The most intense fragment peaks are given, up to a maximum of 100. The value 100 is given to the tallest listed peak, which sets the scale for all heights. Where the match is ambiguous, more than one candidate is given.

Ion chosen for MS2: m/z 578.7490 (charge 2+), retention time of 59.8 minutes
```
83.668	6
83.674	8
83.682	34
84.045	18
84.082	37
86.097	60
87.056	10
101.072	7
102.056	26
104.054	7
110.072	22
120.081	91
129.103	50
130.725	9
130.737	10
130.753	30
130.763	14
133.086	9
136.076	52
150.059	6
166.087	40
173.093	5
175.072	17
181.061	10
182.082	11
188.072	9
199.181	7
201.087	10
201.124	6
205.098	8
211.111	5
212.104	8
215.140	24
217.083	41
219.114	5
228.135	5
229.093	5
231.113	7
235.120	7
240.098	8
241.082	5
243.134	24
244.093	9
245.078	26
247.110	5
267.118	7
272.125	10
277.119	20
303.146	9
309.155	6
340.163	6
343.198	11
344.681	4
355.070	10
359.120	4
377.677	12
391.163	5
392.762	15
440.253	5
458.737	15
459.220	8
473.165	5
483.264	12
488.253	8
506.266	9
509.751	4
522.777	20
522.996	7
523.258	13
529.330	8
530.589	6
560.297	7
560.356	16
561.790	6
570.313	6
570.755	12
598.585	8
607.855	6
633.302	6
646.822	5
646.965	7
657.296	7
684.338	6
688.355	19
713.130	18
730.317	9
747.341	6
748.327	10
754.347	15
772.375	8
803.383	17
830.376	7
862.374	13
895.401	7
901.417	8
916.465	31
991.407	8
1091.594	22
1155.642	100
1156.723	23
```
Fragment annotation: 166.087 y1 +F | 684.338 y5 | 245.078 b2 +DE | 359.120 b3 +N | 473.165 b4 +N | 748.327 b6 +KF | 862.374 b7 +N | 991.407 b8 +E | 277.119 y2-H2O | 391.163 y3-H2O | 895.401 y7-NH3 | 730.317 b6-H2O | 217.083 a2 | 84.045 immonium E-H2O | 84.082 immonium K-NH3 | 87.056 immonium N | 102.056 immonium E | 120.081 immonium F
Sequence: DENNKFNEF
Estimated confidence: 99%
Mods: none; Calculated mass: 1155.4833 Da; Error: +0.2 ppm; Matched intensity: 26%; Source protein: Folliculin-interacting protein 1 (FNIP1, Q8TF40); Taxon: Homo sapiens; Residues the ladder does not order: D1-E2, K5-F6

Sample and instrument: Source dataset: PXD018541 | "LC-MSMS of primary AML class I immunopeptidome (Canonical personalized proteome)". The biological material was derived from Homo sapiens. The sample: material: xenograft tumor from NSG mouse; clinical group: acute myeloid leukemia; extract: MHC class I peptides. Take into account that no protease digestion was applied to these peptides. MS instrument: Q Exactive HF.